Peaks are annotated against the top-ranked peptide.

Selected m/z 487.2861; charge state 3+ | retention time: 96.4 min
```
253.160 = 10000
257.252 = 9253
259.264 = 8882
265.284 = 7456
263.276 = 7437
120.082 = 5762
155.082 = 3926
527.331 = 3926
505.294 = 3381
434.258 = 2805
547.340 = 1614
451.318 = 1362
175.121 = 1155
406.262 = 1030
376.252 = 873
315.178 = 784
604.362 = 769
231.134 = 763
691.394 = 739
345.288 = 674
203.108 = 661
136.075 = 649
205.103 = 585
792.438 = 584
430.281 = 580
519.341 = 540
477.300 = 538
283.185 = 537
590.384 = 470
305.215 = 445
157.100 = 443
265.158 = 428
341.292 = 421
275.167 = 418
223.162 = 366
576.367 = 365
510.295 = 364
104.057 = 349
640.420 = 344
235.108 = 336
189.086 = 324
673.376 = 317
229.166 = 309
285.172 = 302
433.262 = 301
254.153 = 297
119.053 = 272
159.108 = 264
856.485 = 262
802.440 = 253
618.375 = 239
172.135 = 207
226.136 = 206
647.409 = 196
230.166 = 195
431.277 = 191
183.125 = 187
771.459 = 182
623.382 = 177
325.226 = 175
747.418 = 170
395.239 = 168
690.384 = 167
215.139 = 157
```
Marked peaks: y(1) +R 175.121; y(4) +GVV 430.281; y(5) +P 527.331; y(6) +L 640.420; y(8) +SE 856.485; b(1) +[TMTpro]-A 376.252; b(2) +E 505.294; b(3) +V 604.362; b(4) +S 691.394; y(6)-NH3 623.382; b(4)-H2O 673.376; a(2) 477.300; a(3) 576.367; cleaved tag 305.215
Sequence: [TMTpro]-AEVSELPGVVR
Certainty: very strong, 99%
Other candidates: n/a
Modified residues: a TMTpro tag on the N-terminus
Molecular formula: C58[13C]7H111N15[15N]2O20
Error: -0.1 ppm
Share of listed intensity explained: 16%
Cleavages seen: 8 of 10
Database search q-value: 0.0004

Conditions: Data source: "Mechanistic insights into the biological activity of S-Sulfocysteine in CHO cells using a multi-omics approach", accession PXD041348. Species of origin: Cricetulus griseus. Conditions of this sample: run type: fraction series; strain: CHO-K1 GS; material: cells; extract: tryptic peptides, high pH reversed-phase fraction; fraction: fraction 2. The proteins had been digested by trypsin. The instrument used was timsTOF Pro.